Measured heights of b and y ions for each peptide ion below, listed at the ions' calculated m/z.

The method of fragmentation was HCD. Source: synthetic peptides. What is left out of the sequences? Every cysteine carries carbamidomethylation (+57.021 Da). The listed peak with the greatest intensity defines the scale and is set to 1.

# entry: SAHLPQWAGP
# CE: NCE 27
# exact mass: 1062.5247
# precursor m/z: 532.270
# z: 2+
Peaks
116.07(0.563) y1+
173.09(1.000) y2+
244.13(0.127) y3+
296.14(0.037) b3+
409.22(0.262) b4+
410.71(0.086) b7++
430.21(0.030) y4+
446.23(0.088) b8++
474.74(0.082) b9++
634.33(0.151) b6+
820.41(0.194) b7+
891.45(0.510) b8+
948.47(0.252) b9+

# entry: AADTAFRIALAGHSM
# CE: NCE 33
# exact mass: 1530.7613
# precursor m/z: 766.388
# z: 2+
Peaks
143.08(0.073) b2+
150.06(0.046) y1+
237.09(0.080) y2+
258.11(0.073) b3+
359.16(0.034) b4+
374.15(0.190) y3+
430.19(0.032) b5+
431.17(0.134) y4+
502.21(0.133) y5+
551.31(0.033) b11++
615.29(0.055) y6+
637.84(0.113) y12++
648.35(0.228) b13++
686.33(0.047) y7+
691.86(0.342) b14++
695.35(0.051) y13++
846.45(0.058) b8+
917.48(0.154) b9+
955.51(0.036) y9+
1030.57(0.205) b10+
1101.61(0.278) b11+
1102.58(0.154) y10+
1158.63(1.000) b12+
1173.62(0.038) y11+
1274.67(0.040) y12+
1295.69(0.034) b13+

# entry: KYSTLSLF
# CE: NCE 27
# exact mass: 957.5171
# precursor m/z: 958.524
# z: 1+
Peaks
279.17(0.029) y2+
292.17(0.061) b2+
366.20(0.029) y3+
379.20(0.106) b3+
479.29(0.014) y4+
480.25(0.105) b4+
593.33(0.529) b5+
667.37(0.028) y6+
680.36(0.421) b6+
793.45(1.000) b7+
830.43(0.044) y7+

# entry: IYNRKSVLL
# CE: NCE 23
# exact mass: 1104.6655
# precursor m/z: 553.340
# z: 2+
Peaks
132.10(0.025) y1+
245.19(0.214) y2+
277.15(0.109) b2+
415.27(0.055) y7++
431.25(0.226) b7++
487.79(1.000) b8++
496.80(0.259) y8++
675.39(0.082) b5+
762.43(0.063) b6+
829.53(0.142) y7+
861.49(0.363) b7+
992.59(0.051) y8+

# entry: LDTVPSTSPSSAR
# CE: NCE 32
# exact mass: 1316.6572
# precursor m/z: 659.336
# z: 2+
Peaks
175.12(0.082) y1+
229.12(0.134) b2+
330.17(0.276) b3+
445.22(0.165) y9++
494.76(0.013) y10++
517.27(0.065) y5+
604.30(0.051) y6+
705.35(0.069) y7+
792.38(0.057) y8+
889.44(1.000) y9+

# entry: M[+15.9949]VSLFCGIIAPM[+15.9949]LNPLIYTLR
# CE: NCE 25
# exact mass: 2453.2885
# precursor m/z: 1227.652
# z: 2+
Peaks
175.12(0.177) y1+
247.11(0.225) b2+
288.20(0.057) y2+
334.14(0.065) b3+
389.25(0.069) y3+
447.23(0.079) b4+
552.31(0.380) y4+
594.30(0.164) b5+
875.53(0.292) y7+
924.43(0.291) b8+
989.58(0.093) y8+
1037.52(0.220) b9+
1108.55(0.087) b10+
1346.75(1.000) y11+
1417.79(0.551) y12+
1530.87(0.463) y13+

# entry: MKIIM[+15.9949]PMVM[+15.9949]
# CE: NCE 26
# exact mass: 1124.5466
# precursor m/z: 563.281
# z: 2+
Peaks
166.05(0.771) y1+
260.14(0.084) b2+
265.12(0.322) y2+
365.70(0.023) b6++
373.23(0.110) b3+
396.16(0.034) y3+
431.22(0.042) b7++
480.76(0.027) b8++
486.31(0.148) b4+
493.21(1.000) y4+
633.35(0.514) b5+
640.25(0.209) y5+
730.40(0.022) b6+
861.44(0.222) b7+
866.42(0.062) y7+
960.51(0.535) b8+
994.51(0.023) y8+

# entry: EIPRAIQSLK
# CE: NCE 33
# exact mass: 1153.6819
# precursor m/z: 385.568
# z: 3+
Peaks
147.11(0.497) y1+
243.13(0.022) b2+
260.20(0.156) y2+
347.23(0.190) y3+
408.26(0.094) y7++
456.78(1.000) y8++
475.29(0.113) y4+
513.33(0.020) y9++
588.37(0.017) y5+
659.41(0.041) y6+

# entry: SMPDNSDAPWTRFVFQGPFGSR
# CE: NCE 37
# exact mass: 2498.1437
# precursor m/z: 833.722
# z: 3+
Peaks
175.12(0.124) y1+
219.08(0.035) b2+
262.15(0.015) y2+
282.15(0.008) y5++
319.17(0.032) y3+
466.24(0.022) y4+
563.29(0.065) y5+
620.32(0.193) y6+
649.34(0.034) y11++
699.87(0.042) y12++
748.37(0.077) y7+
792.91(0.043) y13++
841.43(0.479) y14++
876.95(1.000) y15++
895.44(0.188) y8+
934.47(0.120) y16++
977.98(0.105) y17++
994.51(0.074) y9+
1035.00(0.304) y18++
1092.52(0.255) y19++
1141.04(0.178) y20++

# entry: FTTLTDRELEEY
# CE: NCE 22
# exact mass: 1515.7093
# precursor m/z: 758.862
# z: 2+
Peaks
182.08(0.478) y1+
249.12(0.378) b2+
311.12(0.386) y2+
350.17(0.110) b3+
440.17(0.199) y3+
463.26(0.090) b4+
482.74(0.018) b8++
539.28(0.059) b9++
553.25(0.047) y4+
564.30(0.055) b5+
584.28(0.011) y9++
603.80(0.379) b10++
634.80(0.109) y10++
668.33(1.000) b11++
679.33(0.026) b6+
682.29(0.020) y5+
685.33(0.041) y11++
835.43(0.067) b7+
838.39(0.064) y6+
953.42(0.177) y7+
964.47(0.118) b8+
1054.47(0.428) y8+
1077.56(0.428) b9+
1167.55(0.167) y9+
1206.60(0.661) b10+
1268.60(0.339) y10+
1335.64(0.220) b11+
1369.65(0.040) y11+